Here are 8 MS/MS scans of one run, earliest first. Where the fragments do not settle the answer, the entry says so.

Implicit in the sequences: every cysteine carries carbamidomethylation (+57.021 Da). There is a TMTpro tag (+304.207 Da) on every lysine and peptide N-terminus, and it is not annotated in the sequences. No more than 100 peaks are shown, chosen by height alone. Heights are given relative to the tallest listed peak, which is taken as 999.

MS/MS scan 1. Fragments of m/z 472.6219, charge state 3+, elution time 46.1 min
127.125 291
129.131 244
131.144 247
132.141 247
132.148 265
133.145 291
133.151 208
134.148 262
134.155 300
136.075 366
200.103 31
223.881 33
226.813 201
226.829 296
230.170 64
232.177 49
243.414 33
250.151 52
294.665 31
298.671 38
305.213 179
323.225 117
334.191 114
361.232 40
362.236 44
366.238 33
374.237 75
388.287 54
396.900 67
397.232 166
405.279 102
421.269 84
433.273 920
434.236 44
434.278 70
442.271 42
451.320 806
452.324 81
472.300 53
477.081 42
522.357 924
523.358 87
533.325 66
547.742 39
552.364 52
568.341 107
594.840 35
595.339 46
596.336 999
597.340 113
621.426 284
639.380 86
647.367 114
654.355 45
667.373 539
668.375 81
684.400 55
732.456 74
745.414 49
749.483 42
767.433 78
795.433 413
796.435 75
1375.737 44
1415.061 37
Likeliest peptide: QYAQVAK [confident]
Modified residues: only the fixed ones
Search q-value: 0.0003
Interpreted peaks: 127.125: reporter ion, 129.131: reporter ion, 131.144: reporter ion, 132.141: reporter ion, 132.148: reporter ion, 133.145: reporter ion, 133.151: reporter ion, 134.148: reporter ion, 134.155: reporter ion, 136.075: immonium Y, 200.103: internal-AQ, 305.213: tag ion, 405.279: a1, 433.273: b1, 434.278: b1 isotope, 451.320: y1, 452.324: y1 isotope, 522.357: y2, 523.358: y2 isotope, 568.341: a2, 596.336: b2, 597.340: b2 isotope, 621.426: y3, 639.380: a3, 667.373: b3, 668.375: b3 isotope, 732.456: y4-NH3, 749.483: y4, 767.433: a4, 795.433: b4, 796.435: b4 isotope

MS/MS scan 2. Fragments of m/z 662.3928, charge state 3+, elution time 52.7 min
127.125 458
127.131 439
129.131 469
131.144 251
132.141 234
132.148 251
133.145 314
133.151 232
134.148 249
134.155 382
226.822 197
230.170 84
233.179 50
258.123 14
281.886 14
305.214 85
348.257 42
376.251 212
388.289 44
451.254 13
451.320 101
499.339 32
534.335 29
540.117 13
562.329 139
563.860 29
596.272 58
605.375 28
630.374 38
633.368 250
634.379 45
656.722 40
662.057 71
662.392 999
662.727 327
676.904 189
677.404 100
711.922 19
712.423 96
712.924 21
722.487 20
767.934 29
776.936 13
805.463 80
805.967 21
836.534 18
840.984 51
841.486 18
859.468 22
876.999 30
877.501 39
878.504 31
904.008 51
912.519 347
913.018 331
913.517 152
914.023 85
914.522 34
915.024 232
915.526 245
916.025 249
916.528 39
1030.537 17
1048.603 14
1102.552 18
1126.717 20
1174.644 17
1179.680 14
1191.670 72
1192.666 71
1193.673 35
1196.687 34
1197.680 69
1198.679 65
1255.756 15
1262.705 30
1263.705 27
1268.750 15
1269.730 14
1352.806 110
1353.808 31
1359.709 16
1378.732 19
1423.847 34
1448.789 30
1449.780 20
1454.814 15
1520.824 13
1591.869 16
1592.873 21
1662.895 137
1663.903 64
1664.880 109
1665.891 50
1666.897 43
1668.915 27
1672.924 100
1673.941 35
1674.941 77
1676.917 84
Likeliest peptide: AWAPEENKK [confident]
Modified residues: only the fixed ones
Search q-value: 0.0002
Interpreted peaks: 127.125: reporter ion, 127.131: reporter ion, 129.131: reporter ion, 131.144: reporter ion, 132.141: reporter ion, 132.148: reporter ion, 133.145: reporter ion, 133.151: reporter ion, 134.148: reporter ion, 134.155: reporter ion, 305.214: tag ion, 348.257: a1, 376.251: b1, 451.320: y1, 499.339: y3 2+, 534.335: a2, 562.329: b2, 563.860: y4 2+, 605.375: a3, 633.368: b3, 656.722: p-NH3 3+, 662.392: p 3+, 662.727: p 3+ isotope, 676.904: y6 2+, 677.404: y6 2+ isotope, 712.423: y7 2+, 712.924: y7 2+ isotope, 767.934: b8 2+, 805.463: y8 2+, 805.967: y8 2+ isotope, 859.468: b5, 1102.552: b7, 1126.717: y4, 1255.756: y5, 1352.806: y6, 1353.808: y6 isotope, 1423.847: y7, 1592.873: y8-NH3

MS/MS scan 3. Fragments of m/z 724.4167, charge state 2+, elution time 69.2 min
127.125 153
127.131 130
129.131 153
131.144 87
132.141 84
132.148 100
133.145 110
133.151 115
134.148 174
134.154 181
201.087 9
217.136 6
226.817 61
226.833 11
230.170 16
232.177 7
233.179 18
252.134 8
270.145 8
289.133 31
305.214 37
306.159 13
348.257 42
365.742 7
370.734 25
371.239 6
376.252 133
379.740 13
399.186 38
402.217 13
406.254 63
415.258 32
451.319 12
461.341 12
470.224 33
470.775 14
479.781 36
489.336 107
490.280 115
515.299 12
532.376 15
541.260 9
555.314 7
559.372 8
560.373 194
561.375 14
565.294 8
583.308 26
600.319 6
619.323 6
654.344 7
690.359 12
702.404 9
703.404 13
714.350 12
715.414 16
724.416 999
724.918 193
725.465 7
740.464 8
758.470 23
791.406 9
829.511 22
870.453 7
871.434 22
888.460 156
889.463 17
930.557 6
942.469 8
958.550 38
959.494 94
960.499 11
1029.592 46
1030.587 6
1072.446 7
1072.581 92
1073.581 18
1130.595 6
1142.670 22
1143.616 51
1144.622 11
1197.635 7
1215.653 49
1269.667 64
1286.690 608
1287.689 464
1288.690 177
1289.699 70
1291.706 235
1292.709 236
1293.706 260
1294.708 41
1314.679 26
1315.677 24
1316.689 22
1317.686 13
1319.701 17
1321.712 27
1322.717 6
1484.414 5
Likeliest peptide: ALAPTAEALMR [confident]
Modified residues: only the fixed ones
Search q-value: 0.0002
Interpreted peaks: 127.125: reporter ion, 127.131: reporter ion, 129.131: reporter ion, 131.144: reporter ion, 132.141: reporter ion, 132.148: reporter ion, 133.145: reporter ion, 133.151: reporter ion, 134.148: reporter ion, 134.154: reporter ion, 252.134: internal-APT-H2O, 270.145: internal-APT, 289.133: y2-NH3, 305.214: tag ion, 306.159: y2, 348.257: a1, 376.252: b1, 399.186: internal-PTAE, 402.217: y3-NH3, 461.341: a2, 470.224: internal-PTAEA, 489.336: b2, 490.280: y4, 532.376: a3, 560.373: b3, 561.375: b3 isotope, 583.308: internal-PTAEAL, 619.323: y5, 690.359: y6, 715.414: p-H2O 2+, 724.416: p 2+, 724.918: p 2+ isotope, 740.464: b5-H2O, 758.470: b5, 791.406: y7, 829.511: b6, 870.453: y8-H2O, 871.434: y8-NH3, 888.460: y8, 889.463: y8 isotope, 930.557: a7, 942.469: y9-NH3, 958.550: b7, 959.494: y9, 960.499: y9 isotope, 1029.592: b8, 1030.587: b8 isotope, 1072.581: y10, 1073.581: y10 isotope, 1142.670: b9

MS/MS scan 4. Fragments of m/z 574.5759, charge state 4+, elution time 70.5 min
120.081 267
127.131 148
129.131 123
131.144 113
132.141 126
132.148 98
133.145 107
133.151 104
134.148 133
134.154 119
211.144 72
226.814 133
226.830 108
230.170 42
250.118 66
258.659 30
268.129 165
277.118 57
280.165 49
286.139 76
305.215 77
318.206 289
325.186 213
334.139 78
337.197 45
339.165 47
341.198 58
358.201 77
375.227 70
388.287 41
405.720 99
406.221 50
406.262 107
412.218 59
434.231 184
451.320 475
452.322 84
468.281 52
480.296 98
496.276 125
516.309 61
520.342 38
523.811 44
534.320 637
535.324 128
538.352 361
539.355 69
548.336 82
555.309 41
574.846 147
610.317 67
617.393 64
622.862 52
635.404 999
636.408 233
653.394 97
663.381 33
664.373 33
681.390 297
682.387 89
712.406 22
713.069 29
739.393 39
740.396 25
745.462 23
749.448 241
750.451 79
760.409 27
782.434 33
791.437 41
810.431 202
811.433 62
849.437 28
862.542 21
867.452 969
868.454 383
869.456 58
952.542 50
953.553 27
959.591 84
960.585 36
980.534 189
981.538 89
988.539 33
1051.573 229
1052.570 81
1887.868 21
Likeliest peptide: TQFEGLAPTSPINPSK [confident]
Modified residues: only the fixed ones
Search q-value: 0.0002
Interpreted peaks: 120.081: immonium F, 127.131: reporter ion, 129.131: reporter ion, 131.144: reporter ion, 132.141: reporter ion, 132.148: reporter ion, 133.145: reporter ion, 133.151: reporter ion, 134.148: reporter ion, 134.154: reporter ion, 211.144: internal-PI, 268.129: internal-PTS-H2O, 277.118: internal-FE, 286.139: internal-PTS, 305.215: tag ion, 318.206: y3 2+, 325.186: internal-PIN, 334.139: internal-FEG, 375.227: y4 2+, 406.262: b1, 412.218: internal-SPIN, 451.320: y1, 452.322: y1 isotope, 480.296: y6 2+, 496.276: internal-PTSPI, 516.309: b2-H2O, 520.342: y2-H2O, 523.811: y7 2+, 534.320: b2, 535.324: b2 isotope, 538.352: y2, 539.355: y2 isotope, 610.317: internal-PTSPIN, 617.393: y3-H2O, 622.862: y9 2+, 635.404: y3, 636.408: y3 isotope, 653.394: a3, 663.381: b3-H2O, 681.390: b3, 682.387: b3 isotope, 749.448: y4, 750.451: y4 isotope, 782.434: a4, 810.431: b4, 811.433: b4 isotope, 849.437: b5-H2O, 867.452: b5, 952.542: a6, 953.553: a6 isotope, 959.591: y6, 980.534: b6, 1051.573: b7
Likely co-fragmented peptide: FDTALNMGDK/3 at m/z 573.98, with 739.393: b4, 868.454: y5, 981.538: y6, 1052.570: y7

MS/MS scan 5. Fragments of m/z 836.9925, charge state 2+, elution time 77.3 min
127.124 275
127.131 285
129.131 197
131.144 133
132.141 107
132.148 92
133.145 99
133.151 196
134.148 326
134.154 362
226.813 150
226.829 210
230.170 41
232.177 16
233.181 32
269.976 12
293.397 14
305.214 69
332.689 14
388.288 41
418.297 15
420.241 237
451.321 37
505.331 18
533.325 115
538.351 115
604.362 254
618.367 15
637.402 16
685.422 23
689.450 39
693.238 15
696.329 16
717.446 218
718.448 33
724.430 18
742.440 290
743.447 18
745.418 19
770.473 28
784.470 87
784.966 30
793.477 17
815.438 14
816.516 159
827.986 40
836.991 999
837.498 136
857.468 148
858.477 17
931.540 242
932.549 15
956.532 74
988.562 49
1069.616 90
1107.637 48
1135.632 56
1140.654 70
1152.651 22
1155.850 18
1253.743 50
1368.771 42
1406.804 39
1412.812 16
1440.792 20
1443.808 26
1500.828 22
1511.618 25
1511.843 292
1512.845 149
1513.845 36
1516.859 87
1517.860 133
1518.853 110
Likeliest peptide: DIALVDGFKS [confident]
Modified residues: only the fixed ones
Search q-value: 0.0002
Interpreted peaks: 127.124: reporter ion, 127.131: reporter ion, 129.131: reporter ion, 131.144: reporter ion, 132.141: reporter ion, 132.148: reporter ion, 133.145: reporter ion, 133.151: reporter ion, 134.148: reporter ion, 134.154: reporter ion, 305.214: tag ion, 420.241: b1, 505.331: a2, 533.325: b2, 538.351: y2, 604.362: b3, 618.367: y9-H2O 2+, 637.402: internal-GFK, 685.422: y3, 689.450: a4, 717.446: b4, 718.448: b4 isotope, 724.430: y4-H2O, 742.440: y4, 743.447: y4 isotope, 784.470: b9 2+, 784.966: b9 2+ isotope, 816.516: b5, 827.986: p-H2O 2+, 836.991: p 2+, 837.498: p 2+ isotope, 857.468: y5, 858.477: y5 isotope, 931.540: b6, 932.549: b6 isotope, 956.532: y6, 988.562: b7, 1069.616: y7, 1107.637: a8, 1135.632: b8, 1140.654: y8, 1253.743: y9

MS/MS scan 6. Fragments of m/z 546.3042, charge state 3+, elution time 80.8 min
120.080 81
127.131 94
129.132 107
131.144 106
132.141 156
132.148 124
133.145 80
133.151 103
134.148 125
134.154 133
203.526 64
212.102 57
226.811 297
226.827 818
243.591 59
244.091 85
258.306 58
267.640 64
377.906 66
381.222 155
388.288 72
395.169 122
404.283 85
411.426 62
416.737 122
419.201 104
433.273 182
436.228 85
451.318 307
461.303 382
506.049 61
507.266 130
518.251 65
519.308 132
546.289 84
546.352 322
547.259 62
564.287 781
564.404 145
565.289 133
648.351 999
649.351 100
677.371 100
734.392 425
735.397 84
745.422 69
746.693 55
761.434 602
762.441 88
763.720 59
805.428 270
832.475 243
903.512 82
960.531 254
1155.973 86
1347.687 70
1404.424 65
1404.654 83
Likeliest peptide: VDELAAGIGAFGGR [leaning]; VDELAAGLGAFGGR [doubtful]
These differ only by I and L, which have the same mass.
Interpreted peaks for the first candidate: 120.080: immonium F, 127.131: reporter ion, 129.132: reporter ion, 131.144: reporter ion, 132.141: reporter ion, 132.148: reporter ion, 133.145: reporter ion, 133.151: reporter ion, 134.148: reporter ion, 134.154: reporter ion, 404.283: b1, 419.201: y4-NH3, 436.228: y4, 507.266: y5, 519.308: b2, 564.287: y6, 565.289: y6 isotope, 648.351: b3, 649.351: b3 isotope, 677.371: y7, 734.392: y8, 735.397: y8 isotope, 761.434: b4, 762.441: b4 isotope, 805.428: y9, 832.475: b5, 903.512: b6, 960.531: b7

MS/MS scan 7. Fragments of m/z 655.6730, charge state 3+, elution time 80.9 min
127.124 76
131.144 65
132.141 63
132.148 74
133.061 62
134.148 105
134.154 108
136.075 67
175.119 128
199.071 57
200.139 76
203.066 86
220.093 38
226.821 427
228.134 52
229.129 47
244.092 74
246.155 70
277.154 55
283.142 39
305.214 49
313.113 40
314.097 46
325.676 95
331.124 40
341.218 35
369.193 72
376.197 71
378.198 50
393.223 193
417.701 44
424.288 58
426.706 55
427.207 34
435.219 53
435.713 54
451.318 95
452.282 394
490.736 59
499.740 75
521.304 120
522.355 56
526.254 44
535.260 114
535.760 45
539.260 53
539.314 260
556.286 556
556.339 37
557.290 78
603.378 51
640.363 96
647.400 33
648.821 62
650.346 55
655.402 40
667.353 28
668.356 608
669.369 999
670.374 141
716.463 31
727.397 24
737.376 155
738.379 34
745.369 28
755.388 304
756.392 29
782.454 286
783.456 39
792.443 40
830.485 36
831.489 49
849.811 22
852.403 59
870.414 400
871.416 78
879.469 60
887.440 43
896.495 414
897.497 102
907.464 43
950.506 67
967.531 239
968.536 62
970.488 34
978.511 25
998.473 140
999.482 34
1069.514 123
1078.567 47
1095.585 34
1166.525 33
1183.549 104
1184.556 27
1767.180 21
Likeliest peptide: FSESDQANILYFAR [leaning]; FSESDQANLLYFAR [doubtful]
These differ only by I and L, which have the same mass.
Interpreted peaks for the first candidate: 127.124: reporter ion, 131.144: reporter ion, 132.141: reporter ion, 132.148: reporter ion, 134.148: reporter ion, 134.154: reporter ion, 136.075: immonium Y, 175.119: y1, 200.139: internal-NI-CO, 203.066: internal-SD, 228.134: internal-NI, 229.129: y2-NH3, 244.092: internal-DQ, 246.155: y2, 277.154: internal-LY, 305.214: tag ion, 313.113: internal-SDQ-H2O, 331.124: internal-SDQ, 341.218: internal-NIL, 376.197: y3-NH3, 393.223: y3, 424.288: a1, 452.282: b1, 521.304: b2-H2O, 539.260: y4-NH3, 539.314: b2, 556.286: y4, 557.290: y4 isotope, 640.363: a3, 650.346: b3-H2O, 668.356: b3, 669.369: y5, 670.374: y5 isotope, 727.397: a4, 737.376: b4-H2O, 738.379: b4-H2O isotope, 755.388: b4, 756.392: b4 isotope, 782.454: y6, 783.456: y6 isotope, 852.403: b5-H2O, 870.414: b5, 871.416: b5 isotope, 879.469: y7-NH3, 896.495: y7, 897.497: y7 isotope, 950.506: y8-NH3, 967.531: y8, 968.536: y8 isotope, 998.473: b6, 999.482: b6 isotope, 1069.514: b7, 1078.567: y9-NH3, 1095.585: y9, 1166.525: b8-NH3, 1183.549: b8, 1184.556: b8 isotope

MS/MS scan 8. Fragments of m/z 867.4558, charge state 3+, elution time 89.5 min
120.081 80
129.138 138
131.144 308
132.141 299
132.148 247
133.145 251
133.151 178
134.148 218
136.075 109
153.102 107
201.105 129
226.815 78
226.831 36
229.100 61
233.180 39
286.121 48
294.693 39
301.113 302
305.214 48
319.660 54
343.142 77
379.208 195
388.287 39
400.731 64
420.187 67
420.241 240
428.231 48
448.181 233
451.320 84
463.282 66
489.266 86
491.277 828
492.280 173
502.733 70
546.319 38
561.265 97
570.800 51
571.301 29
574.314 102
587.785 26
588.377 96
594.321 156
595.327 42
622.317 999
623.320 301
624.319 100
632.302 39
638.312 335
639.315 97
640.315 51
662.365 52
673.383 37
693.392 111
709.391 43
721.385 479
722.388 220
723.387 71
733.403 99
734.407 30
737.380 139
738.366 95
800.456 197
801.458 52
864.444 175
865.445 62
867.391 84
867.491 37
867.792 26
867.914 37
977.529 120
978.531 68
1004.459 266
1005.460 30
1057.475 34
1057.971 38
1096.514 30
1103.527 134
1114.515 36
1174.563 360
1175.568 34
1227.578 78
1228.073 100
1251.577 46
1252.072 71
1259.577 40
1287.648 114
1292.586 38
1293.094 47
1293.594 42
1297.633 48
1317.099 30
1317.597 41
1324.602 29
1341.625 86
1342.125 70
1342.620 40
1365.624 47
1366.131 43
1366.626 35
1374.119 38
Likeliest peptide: EIDAMLYSSLMELPDHK [fairly confident]
Modified residues: only the fixed ones
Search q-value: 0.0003
Interpreted peaks: 129.138: reporter ion, 131.144: reporter ion, 132.141: reporter ion, 132.148: reporter ion, 133.145: reporter ion, 133.151: reporter ion, 134.148: reporter ion, 136.075: immonium Y, 294.693: y2 2+, 305.214: tag ion, 400.731: y4 2+, 451.320: y1, 588.377: y2, 662.365: b3, 733.403: b4, 734.407: b4 isotope, 800.456: y4, 801.458: y4 isotope, 864.444: b5, 865.445: b5 isotope, 977.529: b6, 978.531: b6 isotope

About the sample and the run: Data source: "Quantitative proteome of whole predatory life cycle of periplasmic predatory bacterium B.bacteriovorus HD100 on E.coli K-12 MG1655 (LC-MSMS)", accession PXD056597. The sample originates from Bdellovibrio bacteriovorus HD100. The sample: strain: HD100 and K-12 MG1655; material: cell pellet; genotype: wild type; medium: Ca/HEPES buffer. The protease used was trypsin. The mass spectrometer was Orbitrap Fusion Lumos.